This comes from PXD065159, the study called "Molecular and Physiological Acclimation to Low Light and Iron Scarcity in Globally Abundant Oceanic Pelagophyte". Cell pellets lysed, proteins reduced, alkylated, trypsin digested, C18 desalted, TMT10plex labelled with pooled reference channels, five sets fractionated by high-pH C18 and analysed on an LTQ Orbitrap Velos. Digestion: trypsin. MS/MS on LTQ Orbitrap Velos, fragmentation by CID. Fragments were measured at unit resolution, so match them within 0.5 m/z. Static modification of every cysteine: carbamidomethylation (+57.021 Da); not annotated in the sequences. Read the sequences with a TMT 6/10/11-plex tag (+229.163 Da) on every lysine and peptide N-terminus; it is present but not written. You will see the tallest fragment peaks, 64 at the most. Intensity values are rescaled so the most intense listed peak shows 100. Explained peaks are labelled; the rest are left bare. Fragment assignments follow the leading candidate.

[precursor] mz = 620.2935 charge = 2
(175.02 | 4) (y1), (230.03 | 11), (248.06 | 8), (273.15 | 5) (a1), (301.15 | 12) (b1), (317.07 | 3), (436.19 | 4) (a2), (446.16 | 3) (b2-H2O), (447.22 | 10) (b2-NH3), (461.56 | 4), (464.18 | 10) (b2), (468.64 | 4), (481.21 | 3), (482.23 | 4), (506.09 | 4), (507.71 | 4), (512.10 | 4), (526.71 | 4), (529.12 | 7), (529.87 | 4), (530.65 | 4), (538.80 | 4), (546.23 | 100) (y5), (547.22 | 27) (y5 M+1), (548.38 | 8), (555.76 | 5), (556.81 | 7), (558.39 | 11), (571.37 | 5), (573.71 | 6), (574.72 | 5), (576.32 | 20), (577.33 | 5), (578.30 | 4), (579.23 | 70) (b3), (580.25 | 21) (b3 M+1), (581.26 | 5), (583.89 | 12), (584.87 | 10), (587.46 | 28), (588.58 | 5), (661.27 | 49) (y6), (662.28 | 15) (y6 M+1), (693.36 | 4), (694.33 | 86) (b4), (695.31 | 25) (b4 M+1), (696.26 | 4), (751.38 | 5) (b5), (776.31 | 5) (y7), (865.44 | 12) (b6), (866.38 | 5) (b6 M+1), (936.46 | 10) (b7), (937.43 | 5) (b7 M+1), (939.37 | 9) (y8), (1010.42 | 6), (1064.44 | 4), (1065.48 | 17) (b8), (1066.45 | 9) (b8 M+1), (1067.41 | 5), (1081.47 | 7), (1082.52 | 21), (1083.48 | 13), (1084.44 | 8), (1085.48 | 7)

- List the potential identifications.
  AYDDGNAER [0.99]

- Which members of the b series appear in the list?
  b1, b2, b3, b4, b5, b6, b7 and b8.